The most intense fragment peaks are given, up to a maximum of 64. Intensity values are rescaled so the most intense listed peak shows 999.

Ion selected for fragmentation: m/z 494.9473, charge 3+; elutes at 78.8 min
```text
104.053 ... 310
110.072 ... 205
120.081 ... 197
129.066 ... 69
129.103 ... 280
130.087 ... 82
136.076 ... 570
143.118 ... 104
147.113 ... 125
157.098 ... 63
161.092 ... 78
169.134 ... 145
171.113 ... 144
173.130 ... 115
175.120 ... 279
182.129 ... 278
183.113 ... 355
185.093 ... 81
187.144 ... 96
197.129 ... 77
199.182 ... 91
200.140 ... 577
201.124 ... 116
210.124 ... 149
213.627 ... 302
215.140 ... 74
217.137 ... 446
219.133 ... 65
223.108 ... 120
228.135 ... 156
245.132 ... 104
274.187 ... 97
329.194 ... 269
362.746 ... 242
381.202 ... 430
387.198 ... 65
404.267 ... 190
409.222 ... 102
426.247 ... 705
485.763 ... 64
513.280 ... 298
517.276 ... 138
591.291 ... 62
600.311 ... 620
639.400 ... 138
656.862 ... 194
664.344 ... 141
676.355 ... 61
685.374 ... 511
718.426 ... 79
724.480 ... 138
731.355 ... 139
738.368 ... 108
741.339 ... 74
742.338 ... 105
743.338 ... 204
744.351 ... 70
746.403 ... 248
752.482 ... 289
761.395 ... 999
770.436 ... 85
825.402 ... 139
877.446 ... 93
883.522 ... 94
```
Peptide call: LGAVR[Dimethyl]GGLMSSPPGR, probable, 85%; or another sequence or form, outside chance, 15%
Elemental formula: C63H111N21O18S
Theoretical neutral mass: 1481.8137 Da
Intensity explained: 37%
Cleavages seen: 9 of 14
Source protein: Thioredoxin reductase 3 (Txnrd3, Q99MD6)
Residues: 30-44
Peak assignments:
```text
104.053 ... 310 = imm(M)
110.072 ... 205 = ?
120.081 ... 197 = ?
129.066 ... 69 = ?
129.103 ... 280 = ?
130.087 ... 82 = ?
136.076 ... 570 = ?
143.118 ... 104 = a2
147.113 ... 125 = ?
157.098 ... 63 = ?
161.092 ... 78 = ?
169.134 ... 145 = ?
171.113 ... 144 = b2
173.130 ... 115 = ?
175.120 ... 279 = y1
182.129 ... 278 = ?
183.113 ... 355 = ?
185.093 ... 81 = ?
187.144 ... 96 = ?
197.129 ... 77 = ?
199.182 ... 91 = ?
200.140 ... 577 = ?
201.124 ... 116 = ?
210.124 ... 149 = ?
213.627 ... 302 = y4++
215.140 ... 74 = ?
217.137 ... 446 = ?
219.133 ... 65 = ?
223.108 ... 120 = ?
228.135 ... 156 = int(GAV)
245.132 ... 104 = ?
274.187 ... 97 = ?
329.194 ... 269 = y3
362.746 ... 242 = ?
381.202 ... 430 = ?
387.198 ... 65 = ?
404.267 ... 190 = ?
409.222 ... 102 = y4-NH3
426.247 ... 705 = y4
485.763 ... 64 = ?
513.280 ... 298 = y5
517.276 ... 138 = ?
591.291 ... 62 = ?
600.311 ... 620 = y6
639.400 ... 138 = b7
656.862 ... 194 = y13++
664.344 ... 141 = ?
676.355 ... 61 = ?
685.374 ... 511 = y14++
718.426 ... 79 = ?
724.480 ... 138 = a8
731.355 ... 139 = y7
738.368 ... 108 = ?
741.339 ... 74 = ?
742.338 ... 105 = ?
743.338 ... 204 = ?
744.351 ... 70 = ?
746.403 ... 248 = ?
752.482 ... 289 = b8
761.395 ... 999 = ?
770.436 ... 85 = ?
825.402 ... 139 = ?
877.446 ... 93 = ?
883.522 ... 94 = b9
```

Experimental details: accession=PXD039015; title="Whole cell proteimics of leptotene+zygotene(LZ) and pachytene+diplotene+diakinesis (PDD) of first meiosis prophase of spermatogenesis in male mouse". Derived from Mus musculus. The peptides result from digestion with trypsin. Acquired on Q Exactive Plus with HCD.